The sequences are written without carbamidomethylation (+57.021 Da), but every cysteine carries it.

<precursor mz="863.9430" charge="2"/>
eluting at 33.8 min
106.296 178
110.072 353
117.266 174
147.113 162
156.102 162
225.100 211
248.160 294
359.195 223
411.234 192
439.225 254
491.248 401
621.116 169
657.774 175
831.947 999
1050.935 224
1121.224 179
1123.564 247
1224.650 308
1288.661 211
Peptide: TLSHPQQM[Oxidation]ALLDQTK
Estimated confidence: 90%
Modifications: oxidation on M8; Formula: C73H123N21O25S; Monoisotopic mass: 1725.8720 Da; Share of listed intensity explained: 69%; Bonds covered: 5 of 14; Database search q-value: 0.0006; Taxon: Homo sapiens; Measured neutral mass: 1725.871 Da; Order not shown by the fragments: T1-H4, P5-L10, D12-Q13
Ion assignments: imm(H) 110.072 | y1 147.113 | int SH 225.100 | y2 248.160 | y3-NH3 359.195 | a4 411.234 | b4 439.225 | y4 491.248 | parent-CH4SO²⁺ 831.947 | b10 1123.564 | y11 1288.661

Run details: Sample organism: Homo sapiens. Sample details: run type: fraction series; material: kidney cortex biopsy, pooled; fraction: gel slice 04. The protein sample was treated with trypsin for digestion. Spectrometer: Q Exactive HF.